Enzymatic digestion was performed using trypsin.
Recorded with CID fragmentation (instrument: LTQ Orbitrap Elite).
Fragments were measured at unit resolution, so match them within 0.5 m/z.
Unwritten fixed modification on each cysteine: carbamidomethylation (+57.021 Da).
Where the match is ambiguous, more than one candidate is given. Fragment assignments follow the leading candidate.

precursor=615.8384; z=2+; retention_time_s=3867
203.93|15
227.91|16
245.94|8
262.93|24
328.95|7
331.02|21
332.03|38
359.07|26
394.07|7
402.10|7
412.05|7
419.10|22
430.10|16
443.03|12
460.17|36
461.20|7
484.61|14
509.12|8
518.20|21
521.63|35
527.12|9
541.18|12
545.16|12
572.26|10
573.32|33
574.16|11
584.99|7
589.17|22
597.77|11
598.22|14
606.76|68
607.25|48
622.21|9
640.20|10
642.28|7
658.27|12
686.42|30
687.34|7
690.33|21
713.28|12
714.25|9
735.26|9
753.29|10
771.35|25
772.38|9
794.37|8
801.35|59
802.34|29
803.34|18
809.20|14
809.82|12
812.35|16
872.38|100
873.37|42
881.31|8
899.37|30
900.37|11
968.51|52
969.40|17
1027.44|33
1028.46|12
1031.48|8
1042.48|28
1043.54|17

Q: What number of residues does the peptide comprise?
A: Peptide length = 13 residues.

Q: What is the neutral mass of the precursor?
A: Take the m/z, subtract 1.00728, multiply what remains by 2, and you get 1229.662 Da.

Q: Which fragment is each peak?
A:
203.93 y2 +GK
332.03 y4 +GA
460.17 y5 +Q
573.32 y6 +I
686.42 y7 +L
801.35 y8 +D
872.38 y9 +A
1042.48 y11 +GL
521.63 y11++
572.26 y12++ +T
245.94 b3 +STG
359.07 b4 +L
430.10 b5 +A
545.16 b6 +D
658.27 b7 +L
771.35 b8 +I
899.37 b9 +Q
1027.44 b11 +GA
227.91 b3-H2O
412.05 b5-H2O
527.12 b6-H2O
640.20 b7-H2O
753.29 b8-H2O
881.31 b9-H2O
331.02 a4
402.10 a5
606.76 parent-H2O++
461.20 y5 isotope
574.16 y6 isotope
687.34 y7 isotope
772.38 b8 isotope
802.34 y8 isotope
873.37 y9 isotope
900.37 b9 isotope
1028.46 b11 isotope
1043.54 y11 isotope

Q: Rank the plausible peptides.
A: STGLADLIQGAGK
How sure: 99%